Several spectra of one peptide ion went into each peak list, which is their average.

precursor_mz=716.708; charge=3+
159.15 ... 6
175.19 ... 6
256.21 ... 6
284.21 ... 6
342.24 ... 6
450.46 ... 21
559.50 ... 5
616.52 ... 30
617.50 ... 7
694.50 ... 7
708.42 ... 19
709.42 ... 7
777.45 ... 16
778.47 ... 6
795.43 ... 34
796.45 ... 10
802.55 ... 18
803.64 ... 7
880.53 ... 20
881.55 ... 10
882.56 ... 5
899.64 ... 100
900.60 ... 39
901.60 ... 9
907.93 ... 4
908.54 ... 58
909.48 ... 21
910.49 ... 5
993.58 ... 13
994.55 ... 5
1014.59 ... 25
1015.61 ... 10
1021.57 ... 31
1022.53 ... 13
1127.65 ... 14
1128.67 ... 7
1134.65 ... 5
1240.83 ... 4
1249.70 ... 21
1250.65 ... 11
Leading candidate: RESYGDSIIIDPWGTVIAR
Est. probability: 99%
Theoretical neutral mass: 2147.1011 Da; Cleavages seen: 9 of 18
Fragment ions: y(8) (899.64); b(8) (908.54); y(8) M+1 (900.60); b(7) or b(14)(2+) (795.43); b(9) (1021.57); y(6) (616.52); y(9) (1014.59); b(8) M+1 (909.48); y(8)(2+) (450.46); b(11) (1249.70); a(8) (880.53); b(6) (708.42); y(7) (802.55); b(7)-18 (777.45); y(10) (1127.65); a(9) (993.58); b(9) M+1 (1022.53); b(11) M+1 (1250.65); y(9) M+1 (1015.61); y(6) M+1 (617.50); y(7) M+1 (803.64); y(10) M+1 (1128.67); b(6) M+1 (709.42); immonium W (159.15); y(3)-17 (342.24); y(1) (175.19); b(10) (1134.65); y(5) (559.50); y(11) (1240.83)

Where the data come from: The sample was sourced from Zea mays. The peptide ions were fragmented by HCD. Low-resolution MS/MS; allow 0.5 m/z on fragment masses.